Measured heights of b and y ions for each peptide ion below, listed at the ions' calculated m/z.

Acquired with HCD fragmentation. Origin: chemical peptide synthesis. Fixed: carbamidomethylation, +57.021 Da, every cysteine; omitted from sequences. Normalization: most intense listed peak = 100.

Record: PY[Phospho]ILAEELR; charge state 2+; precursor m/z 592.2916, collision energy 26
x=175.119 h=24 label=y1+
x=288.203 h=89 label=y2+
x=341.090 h=100 label=b2+
x=417.246 h=29 label=y3+
x=454.174 h=71 label=b3+
x=546.288 h=34 label=y4+
x=567.258 h=57 label=b4+
x=617.325 h=91 label=y5+
x=638.295 h=24 label=b5+
x=730.409 h=75 label=y6+
x=767.338 h=17 label=b6+
x=843.493 h=90 label=y7+
x=896.380 h=41 label=b7+
x=1009.464 h=6 label=b8+
x=1086.523 h=38 label=y8+

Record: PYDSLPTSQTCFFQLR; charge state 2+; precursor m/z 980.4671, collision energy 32
x=175.119 h=5 label=y1+
x=261.123 h=17 label=b2+
x=288.203 h=4 label=y2+
x=376.150 h=53 label=b3+
x=416.262 h=2 label=y3+
x=463.182 h=36 label=b4+
x=563.330 h=4 label=y4+
x=576.266 h=7 label=b5+
x=692.838 h=7 label=y11++
x=710.398 h=2 label=y5+
x=870.429 h=5 label=y6+
x=971.477 h=8 label=y7+
x=1099.535 h=6 label=y8+
x=1186.567 h=8 label=y9+
x=1287.615 h=8 label=y10+
x=1384.668 h=100 label=y11+
x=1497.752 h=4 label=y12+
x=1584.784 h=4 label=y13+
x=1699.811 h=2 label=y14+

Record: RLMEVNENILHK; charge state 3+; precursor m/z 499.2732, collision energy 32
x=147.113 h=14 label=y1+
x=201.120 h=3 label=b3++
x=270.192 h=12 label=b2+
x=284.172 h=26 label=y2+
x=377.216 h=2 label=y6++
x=397.256 h=15 label=y3+
x=401.233 h=30 label=b3+
x=434.238 h=1 label=y7++
x=436.718 h=2 label=b7++
x=510.340 h=10 label=y4+
x=530.276 h=100 label=b4+
x=624.383 h=14 label=y5+
x=629.344 h=30 label=b5+
x=743.387 h=19 label=b6+
x=753.425 h=11 label=y6+
x=867.468 h=11 label=y7+
x=872.429 h=6 label=b7+
x=986.472 h=7 label=b8+
x=1099.556 h=2 label=b9+

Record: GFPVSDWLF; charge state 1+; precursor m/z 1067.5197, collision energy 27
x=205.097 h=3 label=b2+
x=279.170 h=7 label=y2+
x=302.150 h=37 label=b3+
x=401.218 h=19 label=b4+
x=465.250 h=8 label=y3+
x=488.250 h=12 label=b5+
x=603.277 h=18 label=b6+
x=667.309 h=6 label=y5+
x=789.357 h=56 label=b7+
x=863.430 h=100 label=y7+
x=902.441 h=49 label=b8+
x=1010.498 h=2 label=y8+

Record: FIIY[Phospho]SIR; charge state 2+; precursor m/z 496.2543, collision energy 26
x=175.119 h=2 label=y1+
x=261.160 h=24 label=b2+
x=366.178 h=19 label=y5++
x=374.244 h=1 label=b3+
x=375.235 h=3 label=y3+
x=422.720 h=7 label=y6++
x=617.273 h=1 label=b4+
x=618.265 h=25 label=y4+
x=731.349 h=100 label=y5+
x=844.433 h=7 label=y6+

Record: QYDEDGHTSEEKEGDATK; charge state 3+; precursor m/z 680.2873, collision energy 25
x=147.113 h=6 label=y1+
x=248.160 h=3 label=y2+
x=292.129 h=15 label=b2+
x=319.198 h=18 label=y3+
x=439.217 h=12 label=y8++
x=491.246 h=6 label=y5+
x=597.778 h=18 label=y11++
x=620.289 h=9 label=y6+
x=666.307 h=6 label=y12++
x=694.818 h=42 label=y13++
x=748.384 h=9 label=y7+
x=752.332 h=24 label=y14++
x=816.853 h=18 label=y15++
x=874.366 h=100 label=y16++
x=877.426 h=3 label=y8+
x=946.874 h=3 label=b17++
x=955.898 h=24 label=y17++
x=1093.501 h=3 label=y10+
x=1194.548 h=3 label=y11+

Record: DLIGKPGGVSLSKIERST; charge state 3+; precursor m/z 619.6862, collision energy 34
x=120.066 h=1 label=y1+
x=229.118 h=62 label=b2+
x=342.202 h=8 label=b3+
x=363.199 h=7 label=y3+
x=367.214 h=5 label=y6++
x=399.224 h=4 label=b4+
x=410.730 h=8 label=y7++
x=467.272 h=3 label=y8++
x=492.241 h=12 label=y4+
x=510.788 h=6 label=y9++
x=527.319 h=1 label=b5+
x=562.819 h=3 label=b12++
x=588.833 h=4 label=y11++
x=605.325 h=21 label=y5+
x=617.344 h=7 label=y12++
x=665.870 h=100 label=y13++
x=729.917 h=7 label=y14++
x=733.420 h=9 label=y6+
x=758.428 h=26 label=y15++
x=814.970 h=11 label=y16++
x=820.452 h=17 label=y7+
x=924.515 h=2 label=b10+
x=933.536 h=4 label=y8+
x=1020.568 h=8 label=y9+

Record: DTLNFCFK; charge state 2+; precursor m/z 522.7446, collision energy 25
x=147.113 h=7 label=y1+
x=217.082 h=40 label=b2+
x=294.181 h=8 label=y2+
x=330.166 h=4 label=b3+
x=414.707 h=16 label=y6++
x=444.209 h=4 label=b4+
x=454.212 h=15 label=y3+
x=465.231 h=3 label=y7++
x=591.277 h=3 label=b5+
x=601.280 h=39 label=y4+
x=715.323 h=100 label=y5+
x=828.407 h=79 label=y6+

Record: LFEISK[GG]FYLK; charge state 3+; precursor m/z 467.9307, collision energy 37
x=147.113 h=100 label=y1+
x=260.197 h=72 label=y2+
x=261.160 h=61 label=b2+
x=390.202 h=42 label=b3+
x=423.260 h=69 label=y3+
x=450.253 h=4 label=y6++
x=503.286 h=4 label=b4+
x=570.329 h=97 label=y4+
x=590.318 h=7 label=b5+
x=812.466 h=18 label=y5+
x=899.499 h=77 label=y6+
x=1012.583 h=28 label=y7+
x=1141.625 h=8 label=y8+

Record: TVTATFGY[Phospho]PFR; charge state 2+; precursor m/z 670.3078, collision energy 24
x=175.119 h=6 label=y1+
x=201.123 h=58 label=b2+
x=302.171 h=21 label=b3+
x=373.208 h=9 label=b4+
x=419.240 h=24 label=y3+
x=433.683 h=5 label=y6++
x=474.256 h=7 label=b5+
x=484.207 h=26 label=y7++
x=519.726 h=4 label=y8++
x=570.250 h=48 label=y9++
x=619.784 h=5 label=y10++
x=621.324 h=3 label=b6+
x=662.270 h=12 label=y4+
x=719.291 h=83 label=y5+
x=866.360 h=80 label=y6+
x=921.375 h=3 label=b8+
x=967.407 h=79 label=y7+
x=1038.444 h=37 label=y8+
x=1139.492 h=100 label=y9+

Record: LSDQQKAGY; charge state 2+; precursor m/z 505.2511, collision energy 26
x=182.081 h=30 label=y1+
x=201.123 h=55 label=b2+
x=239.103 h=34 label=y2+
x=310.140 h=7 label=y3+
x=316.150 h=11 label=b3+
x=347.680 h=5 label=y6++
x=386.203 h=2 label=b7++
x=405.193 h=21 label=y7++
x=414.714 h=6 label=b8++
x=438.235 h=30 label=y4+
x=444.209 h=11 label=b4+
x=448.709 h=21 label=y8++
x=566.293 h=34 label=y5+
x=572.267 h=10 label=b5+
x=694.352 h=24 label=y6+
x=700.362 h=7 label=b6+
x=771.400 h=28 label=b7+
x=809.379 h=100 label=y7+
x=828.421 h=26 label=b8+
x=896.411 h=97 label=y8+